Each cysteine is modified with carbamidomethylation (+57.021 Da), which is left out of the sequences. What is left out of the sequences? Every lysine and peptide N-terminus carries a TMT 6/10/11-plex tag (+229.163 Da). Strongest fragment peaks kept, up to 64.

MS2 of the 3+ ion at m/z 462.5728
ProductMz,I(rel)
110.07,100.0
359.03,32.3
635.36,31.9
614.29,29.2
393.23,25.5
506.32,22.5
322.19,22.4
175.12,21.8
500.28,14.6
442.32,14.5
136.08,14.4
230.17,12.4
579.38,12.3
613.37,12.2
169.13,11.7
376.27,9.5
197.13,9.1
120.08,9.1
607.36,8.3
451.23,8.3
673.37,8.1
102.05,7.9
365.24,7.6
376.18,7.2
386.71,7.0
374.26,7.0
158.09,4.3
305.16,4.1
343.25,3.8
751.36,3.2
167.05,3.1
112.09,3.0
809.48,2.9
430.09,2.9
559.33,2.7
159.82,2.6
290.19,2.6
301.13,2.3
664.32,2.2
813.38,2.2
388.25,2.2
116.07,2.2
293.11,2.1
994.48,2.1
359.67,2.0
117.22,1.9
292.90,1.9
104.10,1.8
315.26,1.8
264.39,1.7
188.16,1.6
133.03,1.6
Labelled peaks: 175.12 y(1); 322.19 y(2); 451.23 y(3); 614.29 y(4); 751.36 y(5); 376.18 y(5)++; 393.23 b(1); 506.32 b(2); 635.36 b(3); 386.71 b(4)++; 158.09 y(1)-NH3; 305.16 y(2)-NH3; 365.24 a(1); 607.36 a(3); 293.11 int YE; 301.13 int HY; 102.05 imm E; 110.07 imm H; 112.09 imm R-NH3; 120.08 imm F; 136.08 imm Y; 230.17 tag ion
Sequence: YLEHYEFR
Estimated confidence: very strong
Modified residues: only the fixed ones | Error: -0.9 ppm | Share of listed intensity explained: 67% | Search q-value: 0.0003 | Precursor neutral mass: 1384.697 Da
Apparently also in the isolation window: LVHPVIPVER/3 at m/z 463.29, with 442.32 b(2); 500.28 y(4); 579.38 b(3); 613.37 y(5); 809.48 y(7)

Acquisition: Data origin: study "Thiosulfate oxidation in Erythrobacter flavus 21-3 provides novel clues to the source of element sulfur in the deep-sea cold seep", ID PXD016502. The sample was prepared from Qipengyuania flava. The sample: strain: 21-3; genome: CP032228; material: cells; genotype: wild type; medium: 2216E marine broth in artificial seawater. Digested with trypsin. The instrument in this experiment was Q Exactive Plus; ions were fragmented by HCD.